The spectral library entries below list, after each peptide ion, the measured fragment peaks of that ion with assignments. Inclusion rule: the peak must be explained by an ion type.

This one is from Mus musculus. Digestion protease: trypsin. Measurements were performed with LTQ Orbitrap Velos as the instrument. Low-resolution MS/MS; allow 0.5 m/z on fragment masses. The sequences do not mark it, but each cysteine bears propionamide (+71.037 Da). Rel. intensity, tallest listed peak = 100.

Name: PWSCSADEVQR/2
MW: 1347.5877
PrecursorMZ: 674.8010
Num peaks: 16
283.97 28 b2+
371.09 16 b3+
402.13 17 y3+
527.14 13 b4-H2O+
531.21 28 y4+
544.95 29 b4+
646.33 38 y5+
647.34 16 y5+ M+1
665.74 32 p-H2O++
717.35 24 y6+
804.27 24 y7+
818.27 28 b7+
978.30 24 y8+
1047.36 13 y9-H2O+
1065.39 100 y9+
1066.37 54 y9+ M+1
Est. probability: 0.99

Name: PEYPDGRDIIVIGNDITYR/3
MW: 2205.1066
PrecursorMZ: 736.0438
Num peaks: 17
227.07 12 b2+
476.17 17 y8++
552.35 16 y4+
578.82 23 b10++
628.45 100 b11++
685.02 49 b12++
713.42 59 b13++
770.38 13 b14++
781.26 30 y6+
803.15 21 y14++
828.16 17 b15++
838.34 56 y7+
860.83 15 y15++
908.97 35 y16++
951.41 27 y8+
990.54 56 y17++
1050.42 17 y9+
Est. probability: 0.99